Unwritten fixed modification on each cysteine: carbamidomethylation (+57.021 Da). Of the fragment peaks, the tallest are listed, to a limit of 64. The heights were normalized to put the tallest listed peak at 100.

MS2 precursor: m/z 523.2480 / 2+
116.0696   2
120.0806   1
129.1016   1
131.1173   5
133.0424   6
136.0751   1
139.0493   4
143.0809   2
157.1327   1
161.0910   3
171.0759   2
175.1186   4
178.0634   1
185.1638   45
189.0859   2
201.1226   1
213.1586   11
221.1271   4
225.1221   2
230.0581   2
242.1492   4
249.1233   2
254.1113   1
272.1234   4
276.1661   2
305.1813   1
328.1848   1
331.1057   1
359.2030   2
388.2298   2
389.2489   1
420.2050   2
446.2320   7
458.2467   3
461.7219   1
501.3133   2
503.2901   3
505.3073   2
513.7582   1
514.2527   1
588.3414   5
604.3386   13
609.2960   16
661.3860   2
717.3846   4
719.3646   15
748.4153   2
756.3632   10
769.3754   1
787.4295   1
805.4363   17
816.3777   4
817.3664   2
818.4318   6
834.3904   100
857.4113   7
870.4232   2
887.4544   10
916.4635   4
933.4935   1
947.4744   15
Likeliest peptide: STTFYSSPR - confident
PTMs: none; Calculated monoisotopic mass: 1044.4876 Da; Error: -5.9 ppm; Intensity explained: 16%; Bonds covered: 6 of 8; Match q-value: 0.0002; Protein match: Mucin-12 (MUC12, Q9UKN1); Observed mass: 1044.481 Da
Identified fragments:
609.30 → y5
756.36 → y6
446.23 → y4
857.41 → y7
272.12 → b3-18
175.12 → y1
161.09 → a2
189.09 → b2
171.08 → b2-18
420.21 → y7-18^2
359.20 → y3
136.08 → imm(Y)
120.08 → imm(F)
Likely co-fragmented peptide: VIDDTNITR [z=2] - b2 213.16, y2 276.17, b3 328.18, y3 389.25, y4 503.29, y5 604.34, y6 719.36, y7 834.39, y8 947.47

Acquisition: Sampled organism(s): Homo sapiens. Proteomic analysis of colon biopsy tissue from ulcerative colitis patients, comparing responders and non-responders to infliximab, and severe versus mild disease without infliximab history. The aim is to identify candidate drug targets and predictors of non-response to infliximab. Biopsy ground in liquid nitrogen, TCA/acetone precipitation, urea solubilisation, reduction/alkylation, trypsin digestion; EASY-nLC 1200 nanoflow LC, Orbitrap Exploris 480, label-free. The sample: material: colon biopsy tissue; clinical group: severe ulcerative colitis; treatment: none (no infliximab history). Enzymatic digestion was performed using trypsin. Setup: Orbitrap Exploris 480, HCD.